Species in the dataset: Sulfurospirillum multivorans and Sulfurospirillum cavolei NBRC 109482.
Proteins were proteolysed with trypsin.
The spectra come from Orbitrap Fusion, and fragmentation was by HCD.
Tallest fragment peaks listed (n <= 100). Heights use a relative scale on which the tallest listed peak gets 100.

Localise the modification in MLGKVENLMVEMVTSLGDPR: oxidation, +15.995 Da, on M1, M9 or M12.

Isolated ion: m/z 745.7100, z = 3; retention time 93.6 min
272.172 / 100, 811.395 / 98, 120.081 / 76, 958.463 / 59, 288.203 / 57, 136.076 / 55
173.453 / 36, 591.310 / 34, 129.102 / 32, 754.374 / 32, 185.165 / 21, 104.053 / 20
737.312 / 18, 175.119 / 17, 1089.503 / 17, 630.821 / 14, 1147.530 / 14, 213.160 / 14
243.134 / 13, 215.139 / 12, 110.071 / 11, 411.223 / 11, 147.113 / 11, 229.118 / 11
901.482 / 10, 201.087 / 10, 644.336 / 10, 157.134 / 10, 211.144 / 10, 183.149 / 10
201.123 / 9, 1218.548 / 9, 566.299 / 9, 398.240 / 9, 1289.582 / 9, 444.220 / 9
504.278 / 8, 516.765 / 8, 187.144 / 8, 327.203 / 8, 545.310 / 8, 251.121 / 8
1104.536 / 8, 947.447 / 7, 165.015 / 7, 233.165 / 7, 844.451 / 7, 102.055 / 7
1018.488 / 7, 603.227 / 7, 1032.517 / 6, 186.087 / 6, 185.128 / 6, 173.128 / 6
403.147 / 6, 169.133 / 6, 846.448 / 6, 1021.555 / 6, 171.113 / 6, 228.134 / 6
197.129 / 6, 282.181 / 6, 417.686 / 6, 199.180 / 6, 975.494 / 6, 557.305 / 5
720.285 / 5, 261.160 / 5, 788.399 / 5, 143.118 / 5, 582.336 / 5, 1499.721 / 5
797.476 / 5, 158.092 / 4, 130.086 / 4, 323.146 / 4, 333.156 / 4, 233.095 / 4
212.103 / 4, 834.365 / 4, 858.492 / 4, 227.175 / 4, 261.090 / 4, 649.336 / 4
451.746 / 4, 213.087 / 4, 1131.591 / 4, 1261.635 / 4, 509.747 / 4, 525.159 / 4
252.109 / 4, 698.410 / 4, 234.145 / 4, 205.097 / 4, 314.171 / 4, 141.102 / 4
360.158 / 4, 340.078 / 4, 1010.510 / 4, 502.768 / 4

Result: site M1, M(ox)LGKVENLMVEMVTSLGDPR. Ion evidence (b5 at 545.310, b7 at 788.399 and b8 at 901.482) fits M1, not M9. Putting the modification on M1 matches b10²⁺ at 566.299, b11²⁺ at 630.821 and b8 at 901.482; putting it on M12 does not.

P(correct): 99%
Fragment assignments:
- 102.055: E immonium
- 104.053: M immonium
- 158.092: y1-NH3
- 175.119: y1
- 197.129: b2-CH4SO
- 272.172: y2
- 360.158: internal MVE
- 444.220: y4
- 516.765: b9²⁺
- 545.310: b5
- 557.305: y5
- 566.299: b10²⁺
- 630.821: b11²⁺
- 644.336: y6
- 788.399: b7
- 844.451: y8
- 901.482: b8
- 958.463: y9-NH3
- 975.494: y9
- 1032.517: b9
- 1104.536: y10
- 1131.591: b10